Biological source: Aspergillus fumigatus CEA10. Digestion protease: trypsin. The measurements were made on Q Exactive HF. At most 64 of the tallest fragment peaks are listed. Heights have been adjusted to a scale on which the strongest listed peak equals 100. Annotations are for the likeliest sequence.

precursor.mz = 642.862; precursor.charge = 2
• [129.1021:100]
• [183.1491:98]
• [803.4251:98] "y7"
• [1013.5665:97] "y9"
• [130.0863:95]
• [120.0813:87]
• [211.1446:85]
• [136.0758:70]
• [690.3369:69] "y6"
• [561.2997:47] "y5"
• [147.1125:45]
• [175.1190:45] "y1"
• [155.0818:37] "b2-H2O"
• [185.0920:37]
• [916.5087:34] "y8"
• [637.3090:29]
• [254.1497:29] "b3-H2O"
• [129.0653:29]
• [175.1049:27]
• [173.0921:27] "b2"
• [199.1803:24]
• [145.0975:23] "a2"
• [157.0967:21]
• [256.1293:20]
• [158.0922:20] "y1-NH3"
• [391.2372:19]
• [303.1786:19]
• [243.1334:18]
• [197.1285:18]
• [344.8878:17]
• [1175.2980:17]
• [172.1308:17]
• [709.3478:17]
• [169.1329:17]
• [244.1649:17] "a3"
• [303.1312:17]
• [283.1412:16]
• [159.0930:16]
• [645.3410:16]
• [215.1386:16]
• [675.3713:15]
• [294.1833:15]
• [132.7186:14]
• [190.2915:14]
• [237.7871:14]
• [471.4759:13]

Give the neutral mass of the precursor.
1283.709 Da [(m/z − 1.00728) × 2].

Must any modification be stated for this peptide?
No, nothing to report.

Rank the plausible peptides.
#1 ATVPLIEGSLER: 0.99

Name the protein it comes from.
Uncharacterized protein (KXV57_000978, A0A8H4I455), residues 312 to 323.

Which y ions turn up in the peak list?
y1, y5, y6, y7, y8 and y9.

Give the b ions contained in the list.
b2.

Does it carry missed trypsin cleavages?
The peptide contains none.